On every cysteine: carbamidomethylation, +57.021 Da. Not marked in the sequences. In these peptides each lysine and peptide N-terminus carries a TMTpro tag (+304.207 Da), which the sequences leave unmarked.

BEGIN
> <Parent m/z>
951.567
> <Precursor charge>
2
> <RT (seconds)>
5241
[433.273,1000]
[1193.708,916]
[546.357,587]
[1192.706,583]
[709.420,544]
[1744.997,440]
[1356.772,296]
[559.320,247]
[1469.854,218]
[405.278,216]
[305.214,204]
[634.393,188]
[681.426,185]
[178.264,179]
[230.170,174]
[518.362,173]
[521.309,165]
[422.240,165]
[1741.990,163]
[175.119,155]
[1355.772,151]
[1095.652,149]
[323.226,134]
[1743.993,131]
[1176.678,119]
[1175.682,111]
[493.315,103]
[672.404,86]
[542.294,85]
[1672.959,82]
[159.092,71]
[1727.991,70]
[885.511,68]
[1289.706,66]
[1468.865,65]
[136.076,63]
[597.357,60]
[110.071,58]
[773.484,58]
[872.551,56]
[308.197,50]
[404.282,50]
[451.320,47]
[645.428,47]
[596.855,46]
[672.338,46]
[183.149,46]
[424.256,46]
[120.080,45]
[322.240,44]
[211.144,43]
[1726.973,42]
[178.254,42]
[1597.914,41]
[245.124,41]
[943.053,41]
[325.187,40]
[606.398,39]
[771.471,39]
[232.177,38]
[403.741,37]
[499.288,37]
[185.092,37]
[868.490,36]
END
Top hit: QIYPPINVLPSLSR selected as M+1, high, 90%
Elemental formula: C82[13C]7H146N20[15N]2O23
Monoisotopic mass: 1900.1107 Da
Matched intensity: 73%
Order taken from the database: P5-I6, P10-S13
Annotated peaks: {"imm. Y": 136.076, "y1": 175.119, "int(PI-CO)": 183.149, "int(PS)": 185.092, "int(PI)": 211.144, "y2-NH3": 245.124, "cleaved tag": 305.214, "int(PPI)": 308.197, "int(PIN)": 325.187, "a1": 405.278, "int(PPIN)": 422.240, "int(PINV)": 424.256, "b1": 433.273, "a2": 518.362, "int(PPINV)": 521.309, "y5-NH3": 542.294, "b2": 546.357, "y5": 559.320, "y11^2+": 596.855, "y11^2+ 13C": 597.357, "int(PPINVL)": 634.393, "y6": 672.404, "a3": 681.426, "b3": 709.420, "y7": 771.471, "y8-NH3": 868.490, "y8": 885.511, "y10": 1095.652, "y11-NH3": 1175.682, "y11-NH3 13C": 1176.678, "y11": 1192.706, "y11 13C": 1193.708, "y12": 1355.772, "y12 13C": 1356.772, "y13": 1468.865}

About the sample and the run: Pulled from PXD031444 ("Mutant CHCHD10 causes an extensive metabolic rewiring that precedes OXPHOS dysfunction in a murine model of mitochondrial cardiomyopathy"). The sample under study is from Mus musculus. Sample conditions: material: heart. The digesting enzyme was trypsin. The measurements used Orbitrap Fusion Lumos as the mass spectrometer and HCD for fragmentation.